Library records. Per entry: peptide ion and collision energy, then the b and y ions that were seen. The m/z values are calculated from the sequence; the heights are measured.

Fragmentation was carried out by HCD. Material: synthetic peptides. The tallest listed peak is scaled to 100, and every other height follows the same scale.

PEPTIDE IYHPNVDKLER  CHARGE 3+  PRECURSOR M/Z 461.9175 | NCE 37
175.119, 100 (y1)
304.162, 24 (y2)
414.214, 25 (b3)
417.246, 51 (y3)
437.243, 13 (y7^2)
485.769, 41 (y8^2)
545.341, 43 (y4)
554.299, 14 (y9^2)
660.367, 38 (y5)
759.436, 27 (y6)
839.405, 5 (b7)
873.479, 36 (y7)
970.532, 69 (y8)

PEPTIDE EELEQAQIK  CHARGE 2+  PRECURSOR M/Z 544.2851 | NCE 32
147.113, 46 (y1)
259.092, 52 (b2)
260.197, 32 (y2)
372.177, 4 (b3)
388.255, 19 (y3)
415.243, 9 (y7^2)
459.293, 68 (y4)
501.219, 1 (b4)
587.351, 89 (y5)
716.394, 100 (y6)
829.478, 73 (y7)
958.520, 6 (y8)

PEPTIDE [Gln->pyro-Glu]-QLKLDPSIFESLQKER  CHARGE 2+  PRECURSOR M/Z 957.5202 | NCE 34
175.119, 8 (y1)
225.123, 1 (b2)
304.162, 3 (y2)
353.218, 7 (b3)
432.257, 5 (y3)
466.302, 34 (b4)
560.315, 4 (y4)
581.329, 60 (b5)
667.359, 8 (y11^2)
673.399, 3 (y5)
678.382, 2 (b6)
724.873, 2 (y12^2)
760.431, 14 (y6)
765.414, 3 (b7)
845.462, 2 (y14^2)
878.498, 2 (b8)
889.474, 9 (y7)
1036.542, 26 (y8)
1149.626, 7 (y9)
1236.658, 8 (y10)
1333.711, 100 (y11)
1448.738, 18 (y12)
1561.822, 5 (y13)

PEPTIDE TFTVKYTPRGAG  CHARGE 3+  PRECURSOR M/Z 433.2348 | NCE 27
229.130, 4 (y5^2)
249.123, 21 (b2)
279.653, 2 (y6^2)
350.171, 3 (b3)
360.199, 3 (y4)
361.185, 1 (y7^2)
421.226, 4 (b7^2)
425.233, 57 (y8^2)
457.252, 45 (y5)
474.767, 12 (y9^2)
525.291, 100 (y10^2)
547.803, 1 (b9^2)
558.299, 25 (y6)
598.825, 37 (y11^2)
721.363, 51 (y7)
740.398, 2 (b6)
849.458, 24 (y8)
948.526, 1 (y9)

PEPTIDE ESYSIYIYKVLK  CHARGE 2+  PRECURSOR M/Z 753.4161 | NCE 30
147.113, 16 (y1)
217.082, 14 (b2)
260.197, 14 (y2)
359.265, 10 (y3)
380.145, 9 (b3)
463.789, 4 (y7^2)
467.177, 9 (b4)
487.360, 12 (y4)
520.331, 4 (y8^2)
563.847, 11 (y9^2)
580.261, 6 (b5)
645.379, 16 (y10^2)
650.424, 24 (y5)
688.895, 10 (y11^2)
763.508, 31 (y6)
926.571, 100 (y7)
1039.655, 24 (y8)
1126.687, 39 (y9)
1246.635, 5 (b10)
1289.750, 11 (y10)
1376.782, 3 (y11)

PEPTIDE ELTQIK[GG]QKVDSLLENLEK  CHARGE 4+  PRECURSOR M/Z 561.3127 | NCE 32
147.113, 10 (y1)
243.134, 19 (b2)
276.155, 14 (y2)
344.182, 3 (b3)
373.208, 12 (y6^2)
389.239, 13 (y3)
472.240, 7 (b4)
503.282, 41 (y4)
585.324, 6 (b5)
591.846, 1 (b9^2)
632.325, 100 (y5)
644.361, 1 (y11^2)
649.359, 2 (b10^2)
667.372, 3 (y16^3)
692.875, 5 (b11^2)
699.379, 2 (b17^3)
745.409, 62 (y6)
749.417, 5 (b12^2)
827.462, 2 (b6)
829.460, 4 (y13^2)
858.493, 3 (y7)
886.002, 4 (y14^2)
945.525, 2 (y8)
1060.552, 3 (y9)

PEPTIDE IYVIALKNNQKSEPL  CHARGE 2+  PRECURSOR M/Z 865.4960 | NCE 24
132.102, 3 (y1)
229.155, 100 (y2)
277.155, 31 (b2)
358.197, 4 (y3)
376.223, 33 (b3)
445.229, 2 (y4)
489.307, 10 (b4)
560.344, 22 (b5)
573.324, 8 (y5)
621.346, 4 (y11^2)
643.385, 3 (b11^2)
673.428, 14 (b6)
677.888, 13 (y12^2)
686.901, 6 (b12^2)
727.422, 14 (y13^2)
751.422, 86 (b13^2)
799.949, 9 (b14^2)
801.523, 1 (b7)
808.954, 8 (y14^2)
815.426, 5 (y7)
915.566, 3 (b8)
929.469, 13 (y8)
1029.609, 3 (b9)
1057.564, 15 (y9)
1157.668, 7 (b10)
1170.648, 12 (y10)
1241.685, 14 (y11)
1285.763, 9 (b11)
1354.769, 6 (y12)
1372.795, 3 (b12)
1453.837, 3 (y13)
1501.837, 30 (b13)

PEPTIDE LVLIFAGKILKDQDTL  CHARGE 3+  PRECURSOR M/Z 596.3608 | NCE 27
132.102, 7 (y1)
213.160, 57 (b2)
233.150, 4 (y2)
326.244, 17 (b3)
439.328, 2 (b4)
476.235, 1 (y4)
565.824, 3 (y10^2)
591.262, 1 (y5)
601.343, 6 (y11^2)
674.877, 32 (y12^2)
719.357, 5 (y6)
731.419, 25 (y13^2)
777.966, 3 (b14^2)
787.961, 100 (y14^2)
828.490, 2 (b15^2)
832.441, 4 (y7)
837.495, 11 (y15^2)
945.525, 3 (y8)
1130.642, 3 (y10)
1201.679, 1 (y11)
1348.747, 2 (y12)